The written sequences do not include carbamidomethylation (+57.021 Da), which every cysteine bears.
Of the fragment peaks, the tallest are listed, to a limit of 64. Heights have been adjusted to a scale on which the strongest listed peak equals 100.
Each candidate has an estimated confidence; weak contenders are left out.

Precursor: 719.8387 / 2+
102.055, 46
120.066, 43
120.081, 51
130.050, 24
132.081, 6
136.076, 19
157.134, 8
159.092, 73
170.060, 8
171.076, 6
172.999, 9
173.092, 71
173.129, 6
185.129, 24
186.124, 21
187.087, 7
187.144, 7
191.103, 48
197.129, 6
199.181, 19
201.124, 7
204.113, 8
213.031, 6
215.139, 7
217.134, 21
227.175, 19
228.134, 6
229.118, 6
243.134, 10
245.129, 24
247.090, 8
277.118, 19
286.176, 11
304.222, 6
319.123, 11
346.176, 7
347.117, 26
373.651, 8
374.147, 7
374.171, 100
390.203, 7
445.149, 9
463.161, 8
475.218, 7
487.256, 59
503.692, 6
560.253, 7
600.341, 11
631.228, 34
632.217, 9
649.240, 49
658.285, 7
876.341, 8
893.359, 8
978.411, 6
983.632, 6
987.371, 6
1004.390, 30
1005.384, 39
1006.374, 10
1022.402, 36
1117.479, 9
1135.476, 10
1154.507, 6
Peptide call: WCSNTPFELIAT
Estimated confidence: secure, 99%
PTMs: only the fixed ones
Formula: C65H95N15O20S
Monoisotopic mass: 1437.6599 Da
Precursor error: +2.1 ppm
Backbone bonds with an ion: 7 of 11
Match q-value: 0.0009
Protein match: Maturin (MTURN, Q8N3F0)
Protein positions: 13-24
Organism: Homo sapiens
Assignments:
- 120.066: y(1)
- 191.103: y(2)
- 347.117: b(2)
- 649.240: b(5)
- 893.359: b(7)
- 1022.402: b(8)
- 1135.476: b(9)
- 102.055: y(1)-H2O
- 173.092: y(2)-H2O
- 286.176: y(3)-H2O
- 631.228: b(5)-H2O
- 632.217: b(5)-NH3
- 876.341: b(7)-NH3
- 1004.390: b(8)-H2O
- 1005.384: b(8)-NH3
- 1117.479: b(9)-H2O
- 319.123: a(2)
- 157.134: IA-CO internal
- 185.129: IA internal
- 199.181: LI-CO internal
- 215.139: EL-CO internal
- 217.134: PF-CO internal
- 227.175: LI internal
- 243.134: EL internal
- 245.129: PF internal
- 277.118: FE internal
- 346.176: TPF internal
- 374.171: PFE internal
- 390.203: FEL internal
- 463.161: CSNT internal
- 475.218: TPFE internal
- 487.256: PFEL internal
- 600.341: PFELI internal
- 120.081: F immonium
- 159.092: W immonium

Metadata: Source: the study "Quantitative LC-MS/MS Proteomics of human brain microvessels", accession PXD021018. Biological source: Homo sapiens. Sample details: material: brain microvessels; extract: tryptic peptides (FASP). Digestion of the proteins employed trypsin. Data were collected with HCD fragmentation on Q Exactive HF.